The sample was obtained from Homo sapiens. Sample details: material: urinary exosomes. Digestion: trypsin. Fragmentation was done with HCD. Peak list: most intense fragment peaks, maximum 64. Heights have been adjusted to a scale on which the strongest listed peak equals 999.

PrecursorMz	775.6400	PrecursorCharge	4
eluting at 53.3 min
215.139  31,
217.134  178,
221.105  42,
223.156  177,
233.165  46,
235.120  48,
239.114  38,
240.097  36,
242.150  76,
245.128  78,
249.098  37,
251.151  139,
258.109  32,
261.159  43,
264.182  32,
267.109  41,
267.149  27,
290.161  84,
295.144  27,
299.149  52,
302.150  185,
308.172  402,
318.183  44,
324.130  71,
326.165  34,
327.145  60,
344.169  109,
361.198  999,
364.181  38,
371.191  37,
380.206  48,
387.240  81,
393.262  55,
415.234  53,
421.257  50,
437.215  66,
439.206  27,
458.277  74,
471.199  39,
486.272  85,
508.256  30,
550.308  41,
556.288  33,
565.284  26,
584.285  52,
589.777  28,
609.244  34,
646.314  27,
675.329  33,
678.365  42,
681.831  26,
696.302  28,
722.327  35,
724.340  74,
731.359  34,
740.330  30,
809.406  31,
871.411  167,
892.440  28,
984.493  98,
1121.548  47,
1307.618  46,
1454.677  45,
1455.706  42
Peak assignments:
* 361.198 = y2
* 724.340 = y5
* 871.411 = y6
* 984.493 = y7
* 1121.548 = y8
* 1307.618 = y10
* 1454.677 = y11
* 308.172 = b3
* 421.257 = b4
* 550.308 = b5
* 678.365 = b6
* 809.406 = b7
* 646.314 = b11^2
* 731.359 = b13^2
* 344.169 = y2-17
* 290.161 = b3-18
* 892.440 = b8-18
* 393.262 = a4
* 217.134 = internal-PF-28
* 221.105 = internal-TH-18
* 223.156 = internal-HI-28
* 233.165 = internal-IF-28
* 235.120 = internal-HP
* 239.114 = internal-TH
* 240.097 = internal-EQ-18
* 242.150 = internal-GLA
* 245.128 = internal-PF
* 249.098 = internal-EH-18
* 251.151 = internal-HI
* 258.109 = internal-EQ
* 261.159 = internal-IF
* 267.109 = internal-EH
* 267.149 = internal-FF-28
* 295.144 = internal-FF
* 302.150 = internal-PFG
* 318.183 = internal-FGL
* 324.130 = internal-GEH
* 371.191 = internal-IEQ
* 415.234 = internal-PFGL
* 437.215 = internal-GHIE
* 439.206 = internal-HPFG
* 471.199 = internal-FGEH
* 486.272 = internal-PFGLA
* 508.256 = internal-HIEQ
Top hit: LGHIEQMTHPFGLAIFGEHLFFTDWR
Certainty: 99%
Mods: none | Elemental formula: C147H207N37O36S | Calculated monoisotopic mass: 3098.5225 Da | Share of listed intensity explained: 83% | Bonds covered: 14 of 25 | Protein: Low-density lipoprotein receptor-related protein 2 (LRP2, P98164) | Neutral mass: 3098.531 Da | Order taken from the database: L1-H3, T8-F11, G12-L13, A14-I15, G17-E18, F22-D24, W25-R26